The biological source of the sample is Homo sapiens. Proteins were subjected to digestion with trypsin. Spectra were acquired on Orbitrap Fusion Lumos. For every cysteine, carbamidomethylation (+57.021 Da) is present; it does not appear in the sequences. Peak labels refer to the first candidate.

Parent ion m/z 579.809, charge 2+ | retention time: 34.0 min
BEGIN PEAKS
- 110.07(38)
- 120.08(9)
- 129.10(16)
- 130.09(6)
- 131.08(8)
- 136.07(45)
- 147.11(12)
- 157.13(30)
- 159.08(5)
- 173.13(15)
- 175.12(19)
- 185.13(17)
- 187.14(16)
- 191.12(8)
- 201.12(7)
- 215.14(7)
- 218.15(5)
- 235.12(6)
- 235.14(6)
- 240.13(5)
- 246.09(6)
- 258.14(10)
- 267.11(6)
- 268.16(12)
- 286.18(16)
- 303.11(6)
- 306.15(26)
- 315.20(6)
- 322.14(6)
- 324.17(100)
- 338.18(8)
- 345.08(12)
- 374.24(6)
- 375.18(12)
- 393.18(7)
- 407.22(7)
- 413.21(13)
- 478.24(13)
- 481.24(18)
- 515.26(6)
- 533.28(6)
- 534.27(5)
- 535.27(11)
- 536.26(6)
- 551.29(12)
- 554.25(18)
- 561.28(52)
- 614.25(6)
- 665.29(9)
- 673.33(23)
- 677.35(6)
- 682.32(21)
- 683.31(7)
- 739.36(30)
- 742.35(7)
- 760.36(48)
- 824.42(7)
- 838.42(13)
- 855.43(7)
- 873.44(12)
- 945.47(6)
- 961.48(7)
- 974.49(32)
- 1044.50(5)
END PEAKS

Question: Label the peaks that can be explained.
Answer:
- y1 +K, 147.11
- y3 +HE, 413.21
- y5 +PY, 673.33
- y6 +S, 760.36
- y7 +I, 873.44
- y8 +T, 974.49
- b2 +AL, 185.13
- b3 +T, 286.18
- y1-H2O, 129.10
- y1-NH3, 130.09
- y2-H2O, 258.14
- y6-H2O, 742.35
- y7-H2O, 855.43
- b3-H2O, 268.16
- a2, 157.13
- imm H, 110.07
- imm Y, 136.07

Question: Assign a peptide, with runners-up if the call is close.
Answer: ALTISPYHEK
Probability: 99%
Other possibilities: none

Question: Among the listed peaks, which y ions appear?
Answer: y1, y3, y5, y6, y7 and y8.

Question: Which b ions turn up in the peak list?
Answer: b2 and b3.